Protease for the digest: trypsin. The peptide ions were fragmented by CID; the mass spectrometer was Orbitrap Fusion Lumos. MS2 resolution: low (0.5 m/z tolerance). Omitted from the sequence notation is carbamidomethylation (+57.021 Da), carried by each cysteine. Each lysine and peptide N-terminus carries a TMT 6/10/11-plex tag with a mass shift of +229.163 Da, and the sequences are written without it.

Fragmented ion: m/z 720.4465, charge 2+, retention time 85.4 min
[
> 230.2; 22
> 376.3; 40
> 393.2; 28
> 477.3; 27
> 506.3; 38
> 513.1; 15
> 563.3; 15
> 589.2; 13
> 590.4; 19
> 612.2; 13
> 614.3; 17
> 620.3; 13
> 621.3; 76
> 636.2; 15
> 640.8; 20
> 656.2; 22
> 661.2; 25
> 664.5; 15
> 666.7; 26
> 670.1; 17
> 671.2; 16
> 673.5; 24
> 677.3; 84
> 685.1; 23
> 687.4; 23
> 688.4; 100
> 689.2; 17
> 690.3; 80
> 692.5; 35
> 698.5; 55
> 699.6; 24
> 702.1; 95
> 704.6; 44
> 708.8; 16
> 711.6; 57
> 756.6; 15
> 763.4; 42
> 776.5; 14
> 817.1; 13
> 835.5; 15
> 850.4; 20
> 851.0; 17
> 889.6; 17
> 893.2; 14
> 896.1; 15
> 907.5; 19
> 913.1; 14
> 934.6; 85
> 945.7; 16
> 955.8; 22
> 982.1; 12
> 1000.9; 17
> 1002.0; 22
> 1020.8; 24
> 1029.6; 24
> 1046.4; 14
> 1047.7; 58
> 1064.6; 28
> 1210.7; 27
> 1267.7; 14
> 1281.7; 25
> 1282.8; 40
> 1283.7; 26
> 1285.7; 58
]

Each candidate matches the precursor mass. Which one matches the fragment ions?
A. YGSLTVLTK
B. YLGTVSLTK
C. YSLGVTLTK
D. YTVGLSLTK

It is B, YLGTVSLTK. How many b and y ions does each candidate match? 8 for A, 14 for B, 7 for C and 9 for D.

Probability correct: 99%
Fragment ions:
| m/z | ion |
|---|---|
| 376.3 | y1 |
| 393.2 | b1 |
| 477.3 | y2 |
| 506.3 | b2 |
| 563.3 | b3 |
| 590.4 | y3 |
| 677.3 | y4 |
| 711.6 | parent-18^2 |
| 763.4 | b5 |
| 776.5 | y5 |
| 850.4 | b6 |
| 934.6 | y7 |
| 1029.6 | y8-18 |
| 1047.7 | y8 |
| 1064.6 | b8 |